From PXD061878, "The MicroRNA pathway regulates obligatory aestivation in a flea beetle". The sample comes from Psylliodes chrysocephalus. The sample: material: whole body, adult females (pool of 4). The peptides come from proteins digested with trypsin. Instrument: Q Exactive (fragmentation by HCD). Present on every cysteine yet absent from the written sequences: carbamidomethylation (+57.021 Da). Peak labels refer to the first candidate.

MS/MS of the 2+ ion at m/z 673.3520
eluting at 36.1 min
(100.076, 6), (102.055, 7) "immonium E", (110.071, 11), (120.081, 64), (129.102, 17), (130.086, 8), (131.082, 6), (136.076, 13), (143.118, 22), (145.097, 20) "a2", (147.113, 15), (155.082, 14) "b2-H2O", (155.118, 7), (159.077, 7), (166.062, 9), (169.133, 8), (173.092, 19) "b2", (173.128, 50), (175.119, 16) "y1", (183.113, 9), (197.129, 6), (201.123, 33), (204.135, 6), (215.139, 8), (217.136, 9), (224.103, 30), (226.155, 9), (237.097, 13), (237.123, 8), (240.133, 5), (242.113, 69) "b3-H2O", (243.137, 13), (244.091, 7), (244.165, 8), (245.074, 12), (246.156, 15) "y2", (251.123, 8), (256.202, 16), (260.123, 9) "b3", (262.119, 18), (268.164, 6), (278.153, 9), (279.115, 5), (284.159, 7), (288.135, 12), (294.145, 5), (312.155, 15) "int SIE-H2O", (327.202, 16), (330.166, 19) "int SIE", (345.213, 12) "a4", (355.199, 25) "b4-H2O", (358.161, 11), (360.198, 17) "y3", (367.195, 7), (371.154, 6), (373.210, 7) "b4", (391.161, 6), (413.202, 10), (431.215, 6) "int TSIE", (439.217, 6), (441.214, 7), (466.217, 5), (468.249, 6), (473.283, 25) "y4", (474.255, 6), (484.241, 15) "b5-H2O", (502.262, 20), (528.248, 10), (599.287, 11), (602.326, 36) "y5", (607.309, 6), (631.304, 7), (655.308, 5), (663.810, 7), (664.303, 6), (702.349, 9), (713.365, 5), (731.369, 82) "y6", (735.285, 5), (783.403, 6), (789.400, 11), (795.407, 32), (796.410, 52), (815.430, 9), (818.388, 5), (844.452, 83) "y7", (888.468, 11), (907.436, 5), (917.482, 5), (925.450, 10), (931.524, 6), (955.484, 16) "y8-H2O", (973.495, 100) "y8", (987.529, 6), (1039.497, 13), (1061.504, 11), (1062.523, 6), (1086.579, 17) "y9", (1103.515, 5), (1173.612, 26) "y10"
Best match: ATSIEIEQ[Deamidated]LNAR
Chance of being right: 99%
Molecular formula: C56H96N16O22 | Calculated monoisotopic mass: 1344.6885 Da | Precursor error: +0.7 ppm | Share of listed intensity explained: 43% | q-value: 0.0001 | Observed mass: 1344.689 Da | Order not fixed by the main ion series: A1-T2